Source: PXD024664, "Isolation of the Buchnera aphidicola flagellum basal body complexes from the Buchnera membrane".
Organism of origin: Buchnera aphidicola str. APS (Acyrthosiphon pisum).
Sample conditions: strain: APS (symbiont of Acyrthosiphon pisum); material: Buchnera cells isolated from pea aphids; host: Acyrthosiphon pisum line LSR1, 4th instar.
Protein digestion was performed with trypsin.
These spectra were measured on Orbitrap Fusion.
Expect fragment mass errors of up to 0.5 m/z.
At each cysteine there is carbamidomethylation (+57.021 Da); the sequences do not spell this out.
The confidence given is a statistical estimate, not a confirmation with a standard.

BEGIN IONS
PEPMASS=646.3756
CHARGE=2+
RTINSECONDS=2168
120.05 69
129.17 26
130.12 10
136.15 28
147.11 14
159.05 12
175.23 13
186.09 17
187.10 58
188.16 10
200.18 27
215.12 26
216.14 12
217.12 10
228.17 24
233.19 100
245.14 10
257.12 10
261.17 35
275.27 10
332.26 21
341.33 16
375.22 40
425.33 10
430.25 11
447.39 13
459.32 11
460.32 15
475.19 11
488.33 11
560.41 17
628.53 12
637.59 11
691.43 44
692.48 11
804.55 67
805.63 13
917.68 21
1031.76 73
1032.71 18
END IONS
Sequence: FINILMIDGKK
Reliability: 99%
PTMs: none | Chemical formula: C60H102N14O15S | Calculated monoisotopic mass: 1290.7370 Da | Precursor mass error: -0.3 ppm | Matched intensity: 60% | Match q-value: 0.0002
Assigned peaks: {"129.17": "y1-H2O", "147.11": "y1", "233.19": "a2", "261.17": "b2", "275.27": "y2", "332.26": "y3", "375.22": "b3", "430.25": "y4-NH3", "447.39": "y4", "459.32": "y8++", "460.32": "a4", "488.33": "b4", "560.41": "y5", "637.59": "precursor-H2O++", "691.43": "y6", "692.48": "y6 iso1", "804.55": "y7", "805.63": "y7 iso1", "917.68": "y8", "1031.76": "y9", "1032.71": "y9 iso1"}